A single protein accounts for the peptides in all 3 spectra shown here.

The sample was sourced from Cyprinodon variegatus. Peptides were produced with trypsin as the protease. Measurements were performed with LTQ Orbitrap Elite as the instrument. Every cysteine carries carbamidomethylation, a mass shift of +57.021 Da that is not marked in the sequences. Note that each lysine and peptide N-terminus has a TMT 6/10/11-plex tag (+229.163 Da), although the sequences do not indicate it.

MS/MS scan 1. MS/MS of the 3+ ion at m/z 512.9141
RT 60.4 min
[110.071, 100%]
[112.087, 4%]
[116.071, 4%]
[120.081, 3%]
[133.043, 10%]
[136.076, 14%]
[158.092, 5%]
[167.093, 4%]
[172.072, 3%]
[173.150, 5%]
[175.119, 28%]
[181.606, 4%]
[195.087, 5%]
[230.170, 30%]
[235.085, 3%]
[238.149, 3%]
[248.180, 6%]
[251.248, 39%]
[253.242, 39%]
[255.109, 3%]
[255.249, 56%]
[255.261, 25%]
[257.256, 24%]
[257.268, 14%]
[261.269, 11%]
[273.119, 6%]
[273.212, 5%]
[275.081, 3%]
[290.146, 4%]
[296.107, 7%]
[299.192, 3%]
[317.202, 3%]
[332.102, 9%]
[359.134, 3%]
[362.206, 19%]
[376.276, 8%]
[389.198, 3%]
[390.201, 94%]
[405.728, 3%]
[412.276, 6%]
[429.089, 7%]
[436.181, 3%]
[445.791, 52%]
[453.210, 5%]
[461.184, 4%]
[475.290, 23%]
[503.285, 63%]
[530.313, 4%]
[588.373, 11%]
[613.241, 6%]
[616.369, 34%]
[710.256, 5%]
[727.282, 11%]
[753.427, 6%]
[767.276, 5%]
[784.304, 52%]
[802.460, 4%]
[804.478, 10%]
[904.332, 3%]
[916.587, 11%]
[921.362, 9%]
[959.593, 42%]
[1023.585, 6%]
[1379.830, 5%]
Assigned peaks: 175.119 is y1, 290.146 is y2, 453.210 is y3, 613.241 is y4, 727.282 is y5, 784.304 is y6, 921.362 is y7, 461.184 is y7 2+, 390.201 is b1, 503.285 is b2, 616.369 is b3, 753.427 is b4, 405.728 is b5 2+, 158.092 is y1-NH3, 273.119 is y2-NH3, 436.181 is y3-NH3, 710.256 is y5-NH3, 767.276 is y6-NH3, 904.332 is y7-NH3, 362.206 is a1, 475.290 is a2, 588.373 is a3, 167.093 is internal HG-CO, 172.072 is internal GN, 195.087 is internal HG, 275.081 is internal NC, 332.102 is internal GNC, 110.071 is immonium H, 112.087 is immonium R-NH3, 133.043 is immonium C(cam), 136.076 is immonium Y, 230.170 is whole tag
Proposed sequence: CLLHGNCYDR
Confidence: 0.99

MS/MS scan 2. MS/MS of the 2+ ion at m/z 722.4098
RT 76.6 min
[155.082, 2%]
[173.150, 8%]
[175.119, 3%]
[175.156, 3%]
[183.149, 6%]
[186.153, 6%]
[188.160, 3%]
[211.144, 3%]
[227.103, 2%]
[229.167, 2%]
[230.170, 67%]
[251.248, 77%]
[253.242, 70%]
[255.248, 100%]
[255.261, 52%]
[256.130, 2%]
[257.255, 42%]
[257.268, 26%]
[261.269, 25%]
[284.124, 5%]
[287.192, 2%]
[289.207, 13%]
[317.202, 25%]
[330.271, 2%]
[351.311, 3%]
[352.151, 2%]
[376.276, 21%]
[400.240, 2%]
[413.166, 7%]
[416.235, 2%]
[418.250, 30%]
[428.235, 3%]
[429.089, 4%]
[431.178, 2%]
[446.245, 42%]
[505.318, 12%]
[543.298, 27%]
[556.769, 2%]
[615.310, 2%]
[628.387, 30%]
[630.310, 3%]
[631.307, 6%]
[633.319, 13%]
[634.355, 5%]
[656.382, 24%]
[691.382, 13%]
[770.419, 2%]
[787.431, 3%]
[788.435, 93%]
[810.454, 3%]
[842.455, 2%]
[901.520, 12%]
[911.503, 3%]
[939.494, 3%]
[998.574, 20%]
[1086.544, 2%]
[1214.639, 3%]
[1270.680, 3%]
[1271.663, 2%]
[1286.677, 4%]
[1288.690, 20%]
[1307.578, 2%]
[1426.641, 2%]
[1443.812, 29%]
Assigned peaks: 376.276 is y1, 505.318 is y2, 634.355 is y3, 691.382 is y4, 788.435 is y5, 901.520 is y6, 998.574 is y7, 317.202 is b1, 446.245 is b2, 543.298 is b3, 656.382 is b4, 810.454 is b6, 939.494 is b7, 770.419 is y5-H2O, 428.235 is b2-H2O, 289.207 is a1, 418.250 is a2, 628.387 is a4, 911.503 is a7, 1443.812 is precursor, 284.124 is internal PGE, 413.166 is internal PGEE, 230.170 is whole tag
Proposed sequence: SEPLPGEEK
Confidence: 0.99

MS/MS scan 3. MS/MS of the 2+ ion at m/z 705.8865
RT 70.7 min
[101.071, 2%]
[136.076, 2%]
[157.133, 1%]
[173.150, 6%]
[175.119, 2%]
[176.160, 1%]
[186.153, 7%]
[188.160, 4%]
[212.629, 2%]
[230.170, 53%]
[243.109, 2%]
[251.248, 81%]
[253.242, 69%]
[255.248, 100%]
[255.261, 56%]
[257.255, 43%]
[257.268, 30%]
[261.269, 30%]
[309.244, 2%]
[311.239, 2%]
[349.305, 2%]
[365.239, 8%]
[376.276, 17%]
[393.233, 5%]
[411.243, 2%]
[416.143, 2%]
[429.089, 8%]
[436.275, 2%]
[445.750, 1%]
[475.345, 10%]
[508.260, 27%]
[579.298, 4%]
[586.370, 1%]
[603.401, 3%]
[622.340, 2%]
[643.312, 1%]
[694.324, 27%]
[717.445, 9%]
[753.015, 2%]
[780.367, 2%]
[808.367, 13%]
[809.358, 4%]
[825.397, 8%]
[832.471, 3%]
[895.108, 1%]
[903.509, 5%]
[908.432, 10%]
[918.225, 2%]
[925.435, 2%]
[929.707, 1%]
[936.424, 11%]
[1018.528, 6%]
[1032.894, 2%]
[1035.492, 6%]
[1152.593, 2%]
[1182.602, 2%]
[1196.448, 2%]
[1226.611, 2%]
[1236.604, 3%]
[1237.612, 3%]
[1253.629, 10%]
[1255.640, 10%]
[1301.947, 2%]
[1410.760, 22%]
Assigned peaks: 376.276 is y1, 475.345 is y2, 603.401 is y3, 717.445 is y4, 832.471 is y5, 903.509 is y6, 1018.528 is y7, 393.233 is b1, 508.260 is b2, 579.298 is b3, 694.324 is b4, 808.367 is b5, 936.424 is b6, 1035.492 is b7, 586.370 is y3-NH3, 365.239 is a1, 780.367 is a5, 908.432 is a6, 1410.760 is precursor, 416.143 is internal DADN, 101.071 is immonium Q, 136.076 is immonium Y, 230.170 is whole tag
Proposed sequence: YDADNQVK
Confidence: 0.99

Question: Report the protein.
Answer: carnitine O-palmitoyltransferase (A0A3Q2D2D2).

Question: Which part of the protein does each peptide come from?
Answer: SEPLPGEEK (371-379), YDADNQVK (427-434), CLLHGNCYDR (442-451).

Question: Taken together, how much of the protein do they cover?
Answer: The coverage comes to 27 of 771 residues, or 4%.